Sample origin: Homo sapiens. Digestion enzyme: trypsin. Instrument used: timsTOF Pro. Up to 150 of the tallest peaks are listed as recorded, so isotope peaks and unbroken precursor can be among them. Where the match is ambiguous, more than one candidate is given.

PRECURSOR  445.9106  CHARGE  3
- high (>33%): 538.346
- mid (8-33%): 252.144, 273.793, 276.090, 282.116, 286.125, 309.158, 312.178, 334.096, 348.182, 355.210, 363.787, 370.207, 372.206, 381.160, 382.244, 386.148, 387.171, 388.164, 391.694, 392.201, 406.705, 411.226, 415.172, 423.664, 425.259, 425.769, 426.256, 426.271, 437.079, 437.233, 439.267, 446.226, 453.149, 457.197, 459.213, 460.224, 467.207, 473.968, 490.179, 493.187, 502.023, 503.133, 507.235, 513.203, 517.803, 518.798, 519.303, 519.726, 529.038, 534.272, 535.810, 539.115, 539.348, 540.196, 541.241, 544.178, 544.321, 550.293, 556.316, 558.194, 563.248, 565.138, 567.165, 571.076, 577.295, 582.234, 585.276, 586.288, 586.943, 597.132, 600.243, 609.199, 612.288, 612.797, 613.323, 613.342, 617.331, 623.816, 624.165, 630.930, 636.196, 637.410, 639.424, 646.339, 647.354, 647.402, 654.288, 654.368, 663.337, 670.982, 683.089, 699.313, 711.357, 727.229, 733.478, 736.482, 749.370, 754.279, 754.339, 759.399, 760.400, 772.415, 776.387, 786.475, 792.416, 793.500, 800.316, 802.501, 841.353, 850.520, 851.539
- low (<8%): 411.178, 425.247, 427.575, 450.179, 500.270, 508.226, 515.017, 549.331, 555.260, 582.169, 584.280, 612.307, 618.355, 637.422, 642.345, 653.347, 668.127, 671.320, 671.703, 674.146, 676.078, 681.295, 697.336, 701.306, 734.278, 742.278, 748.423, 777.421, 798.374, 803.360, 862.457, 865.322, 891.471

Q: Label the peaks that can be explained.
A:
y2 +HR 312.178
y3 +L 425.259
y4 +I 538.346
y5 +V 637.410
y6 +V 736.482
y7 +G 793.500
y8 +G 850.520
y8++ 425.769
y9++ +W 518.798
b6 600.243
b7 +V 699.313
b8 +V 798.374
b6-H2O 582.234
b7-H2O 681.295
y9++ M+1 519.303
y4 M+1 539.348

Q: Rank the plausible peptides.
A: {"SPDWGGVVILHR": 0.99}

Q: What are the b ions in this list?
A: b6, b7 and b8.

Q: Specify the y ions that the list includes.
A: y2, y3, y4, y5, y6, y7, y8 and y9.

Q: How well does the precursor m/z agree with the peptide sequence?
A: By calculation the m/z is 445.9104, which means an error of +0.3 ppm.